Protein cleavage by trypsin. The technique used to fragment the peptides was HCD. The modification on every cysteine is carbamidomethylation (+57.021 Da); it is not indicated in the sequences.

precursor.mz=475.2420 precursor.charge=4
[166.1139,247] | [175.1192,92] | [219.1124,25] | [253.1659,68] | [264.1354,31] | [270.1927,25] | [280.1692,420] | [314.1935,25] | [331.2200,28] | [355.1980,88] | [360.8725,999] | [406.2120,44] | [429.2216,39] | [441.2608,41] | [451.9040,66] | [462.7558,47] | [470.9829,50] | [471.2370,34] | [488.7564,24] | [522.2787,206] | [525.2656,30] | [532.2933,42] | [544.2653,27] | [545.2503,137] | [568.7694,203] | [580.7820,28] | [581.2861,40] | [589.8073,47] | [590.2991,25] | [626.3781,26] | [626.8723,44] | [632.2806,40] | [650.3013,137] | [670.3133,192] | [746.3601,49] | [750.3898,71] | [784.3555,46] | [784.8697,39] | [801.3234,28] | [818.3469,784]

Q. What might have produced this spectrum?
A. LRCDSADLRHDIDRR (prob. 99%)

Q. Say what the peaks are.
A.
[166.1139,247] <y2++> | [175.1192,92] <y1+> | [219.1124,25] <?> | [253.1659,68] <b2-NH3+> | [264.1354,31] <?> | [270.1927,25] <b2+> | [280.1692,420] <y4++> | [314.1935,25] <y2-NH3+> | [331.2200,28] <y2+> | [355.1980,88] <?> | [360.8725,999] <y8+++> | [406.2120,44] <y6++> | [429.2216,39] <y3-NH3+> | [441.2608,41] <?> | [451.9040,66] <y11+++> | [462.7558,47] <?> | [470.9829,50] <prec-NH3++++> | [471.2370,34] <prec-NH3++++ M+1> | [488.7564,24] <?> | [522.2787,206] <int DLRH> | [525.2656,30] <?> | [532.2933,42] <y8-NH3++> | [544.2653,27] <b9++> | [545.2503,137] <b4+> | [568.7694,203] <?> | [580.7820,28] <?> | [581.2861,40] <?> | [589.8073,47] <y9-NH3++> | [590.2991,25] <?> | [626.3781,26] <?> | [626.8723,44] <?> | [632.2806,40] <b5+> | [650.3013,137] <?> | [670.3133,192] <b11++> | [746.3601,49] <?> | [750.3898,71] <?> | [784.3555,46] <?> | [784.8697,39] <?> | [801.3234,28] <b7-NH3+> | [818.3469,784] <b7+>

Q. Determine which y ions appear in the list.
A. y1, y2, y4, y6, y8 and y11.

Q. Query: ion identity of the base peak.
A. Ion: y8+++. m/z: 360.8725. Corresponds to the last 8 residues (LRHDIDRR), charge 3+.